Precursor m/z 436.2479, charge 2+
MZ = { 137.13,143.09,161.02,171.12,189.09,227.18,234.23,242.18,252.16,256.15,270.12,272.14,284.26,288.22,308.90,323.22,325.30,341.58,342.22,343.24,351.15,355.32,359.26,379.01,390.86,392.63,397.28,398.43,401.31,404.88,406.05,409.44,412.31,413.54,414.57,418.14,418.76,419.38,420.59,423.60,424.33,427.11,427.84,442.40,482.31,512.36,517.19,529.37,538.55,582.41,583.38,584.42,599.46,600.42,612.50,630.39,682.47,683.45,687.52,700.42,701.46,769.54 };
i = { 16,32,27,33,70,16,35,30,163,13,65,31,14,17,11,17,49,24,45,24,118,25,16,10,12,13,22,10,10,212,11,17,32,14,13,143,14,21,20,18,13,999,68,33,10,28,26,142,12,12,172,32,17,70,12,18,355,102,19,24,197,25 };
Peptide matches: {"GITASSLGR(+10.01)": "99%"}
Protein match: CTP synthase (pyrG, A6QIX1) | Location: 18-26 | Organism: Staphylococcus aureus | Stretches of unproven order: G1-I2, G8-R9
What each peak is: 242.18 -> y2 +GR(+10.01); 355.32 -> y3 +L; 442.40 -> y4 +S; 529.37 -> y5 +S; 600.42 -> y6 +A; 701.46 -> y7 +T; 351.15 -> y7^2; 171.12 -> b2 +GI; 272.14 -> b3 +T; 343.24 -> b4 +A; 517.19 -> b6 +SS; 512.36 -> y5-17; 583.38 -> y6-17; 325.30 -> b4-18; 412.31 -> b5-18; 143.09 -> a2; 427.11 -> p-18^2; 584.42 -> y6-17 13C

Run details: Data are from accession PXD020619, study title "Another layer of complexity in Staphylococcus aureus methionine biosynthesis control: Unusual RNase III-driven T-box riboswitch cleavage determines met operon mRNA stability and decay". Sampled organism(s): Staphylococcus aureus subsp. aureus str. Newman. Protease: trypsin. MS/MS fragmentation: CID. MS2 resolution: low (0.5 m/z tolerance).